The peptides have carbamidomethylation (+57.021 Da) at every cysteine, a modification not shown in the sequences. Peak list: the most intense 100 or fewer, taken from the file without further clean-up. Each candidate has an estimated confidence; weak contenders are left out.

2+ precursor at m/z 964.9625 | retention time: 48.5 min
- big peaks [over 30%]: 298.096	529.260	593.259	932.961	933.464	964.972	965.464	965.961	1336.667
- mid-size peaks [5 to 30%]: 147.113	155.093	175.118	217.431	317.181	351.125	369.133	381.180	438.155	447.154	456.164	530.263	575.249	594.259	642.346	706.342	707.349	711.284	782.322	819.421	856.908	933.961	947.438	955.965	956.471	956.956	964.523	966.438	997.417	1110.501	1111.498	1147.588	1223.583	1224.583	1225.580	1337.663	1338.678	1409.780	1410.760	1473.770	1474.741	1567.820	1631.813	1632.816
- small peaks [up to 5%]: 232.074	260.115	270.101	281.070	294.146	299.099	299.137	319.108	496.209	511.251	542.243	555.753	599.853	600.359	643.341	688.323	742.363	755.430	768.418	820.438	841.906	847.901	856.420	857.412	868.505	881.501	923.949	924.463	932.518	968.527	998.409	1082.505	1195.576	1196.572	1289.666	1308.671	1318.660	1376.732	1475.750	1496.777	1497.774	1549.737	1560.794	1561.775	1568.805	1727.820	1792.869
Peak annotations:
* 147.11 = y1 +K
* 294.15 = y2 +M[+15.9949]
* 381.18 = y3 +S
* 496.21 = y4 +D
* 593.26 = y5 +P
* 706.34 = y6 +L
* 819.42 = y7 +I
* 932.52 = y8 +L
* 1147.59 = y10 +SQ
* 1289.67 = y12 +AA
* 1473.77 = y14 +PS
* 1560.79 = y15 +S
* 1631.81 = y16 +A
* 298.10 = b2 +HC
* 369.13 = b3 +A
* 456.16 = b4 +S
* 711.28 = b7 +PSA
* 782.32 = b8 +A
* 997.42 = b10 +SQ
* 1110.50 = b11 +L
* 555.75 = b11^2+
* 1223.58 = b12 +I
* 1336.67 = b13 +L
* 317.18 = y3-CH4SO
* 529.26 = y5-CH4SO
* 575.25 = y5-H2O
* 642.35 = y6-CH4SO
* 688.32 = y6-H2O
* 755.43 = y7-CH4SO
* 1567.82 = y16-CH4SO
* 351.13 = b3-H2O
* 438.16 = b4-H2O
* 1318.66 = b13-H2O
* 270.10 = a2
* 1082.51 = a11
* 1308.67 = a13
* 932.96 = precursor-CH4SO^2+
* 955.97 = precursor-H2O^2+
* 232.07 = CA internal
* 319.11 = CAS internal
* 447.15 = PDSM[+15.9949] internal
* 299.10 = b2 isotope
* 530.26 = y5-CH4SO isotope
* 594.26 = y5 isotope
* 707.35 = y6 isotope
* 933.46 = precursor-CH4SO^2+ isotope
* 933.96 = precursor-CH4SO^2+ 2nd isotope
* 956.47 = precursor-H2O^2+ isotope
* 1111.50 = b11 isotope
* 1224.58 = b12 isotope
* 1225.58 = b12 2nd isotope
* 1337.66 = b13 isotope
* 1632.82 = y16 isotope
Matches:
* HCASPSAASQLILPDSM[+15.9949]K | confident
Modified residues: oxidation on M17 | Chemical formula: C80H133N23O28S2 | Calculated monoisotopic mass: 1927.9132 Da | Mass error: -1.4 ppm | Bond coverage: 14 of 17 | Protein match: SEC24 homolog D, COPII coat complex component (Sec24d, Q6NXL1) | Location: 823-840 | Taxon: Mus musculus | Observed mass: 1927.910 Da

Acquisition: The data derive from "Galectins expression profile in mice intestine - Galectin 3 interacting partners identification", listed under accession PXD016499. Material from Mus musculus was analysed. The proteins underwent trypsin digestion. Fragmentation mode: HCD.